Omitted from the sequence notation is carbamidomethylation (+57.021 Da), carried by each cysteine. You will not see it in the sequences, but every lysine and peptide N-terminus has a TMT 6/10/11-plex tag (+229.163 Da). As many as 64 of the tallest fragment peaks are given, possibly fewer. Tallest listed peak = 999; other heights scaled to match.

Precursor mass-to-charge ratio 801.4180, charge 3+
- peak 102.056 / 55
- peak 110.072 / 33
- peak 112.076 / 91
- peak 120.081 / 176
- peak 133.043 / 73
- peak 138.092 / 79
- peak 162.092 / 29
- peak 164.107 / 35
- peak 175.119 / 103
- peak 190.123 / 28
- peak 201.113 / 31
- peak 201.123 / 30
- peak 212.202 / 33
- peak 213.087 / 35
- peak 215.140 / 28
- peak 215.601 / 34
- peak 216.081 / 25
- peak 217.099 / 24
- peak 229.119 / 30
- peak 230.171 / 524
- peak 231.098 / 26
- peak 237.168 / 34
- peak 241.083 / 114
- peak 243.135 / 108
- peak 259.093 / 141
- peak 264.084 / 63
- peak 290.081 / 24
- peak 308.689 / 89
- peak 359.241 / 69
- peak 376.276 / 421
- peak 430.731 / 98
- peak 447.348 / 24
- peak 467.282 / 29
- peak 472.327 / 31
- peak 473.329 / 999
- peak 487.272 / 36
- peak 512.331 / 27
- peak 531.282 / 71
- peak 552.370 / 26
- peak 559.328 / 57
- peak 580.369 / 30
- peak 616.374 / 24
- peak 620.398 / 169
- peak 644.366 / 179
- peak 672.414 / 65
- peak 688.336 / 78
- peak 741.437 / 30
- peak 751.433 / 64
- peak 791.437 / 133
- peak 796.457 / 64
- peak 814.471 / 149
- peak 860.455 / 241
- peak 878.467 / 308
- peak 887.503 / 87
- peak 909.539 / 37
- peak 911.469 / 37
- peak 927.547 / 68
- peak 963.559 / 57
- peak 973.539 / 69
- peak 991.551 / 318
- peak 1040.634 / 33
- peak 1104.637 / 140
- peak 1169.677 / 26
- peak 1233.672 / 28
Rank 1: PM[+15.9949]GIFSILEEECMFPK - likely; alternatively P[+15.9949]MGIFSILEEECMFPK - long shot
Peak identities for the first candidate:
mz,ion
102.056,imm(E)
120.081,imm(F)
133.043,imm(C(cam))
201.123,int(SI)
215.140,int(LE-CO)
230.171,intact tag
231.098,int(EE-CO)
237.168,y2^2
241.083,int(EE-H2O)
243.135,int(LE)
259.093,int(EE)
290.081,int(EC)
376.276,y1
467.282,b3-CH4SO
473.329,y2
531.282,b3
580.369,b4-CH4SO
616.374,a4
620.398,y3
644.366,b4
751.433,y4
791.437,b5
814.471,b6-CH4SO
860.455,b6-H2O
878.467,b6
911.469,y5
927.547,b7-CH4SO
963.559,a7
973.539,b7-H2O
991.551,b7
1040.634,b8-CH4SO
1104.637,b8
1169.677,b9-CH4SO
1233.672,b9

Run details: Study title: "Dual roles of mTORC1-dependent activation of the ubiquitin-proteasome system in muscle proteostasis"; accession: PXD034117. The sample is from Mus musculus. Protease used: trypsin. Spectra from Q Exactive HF.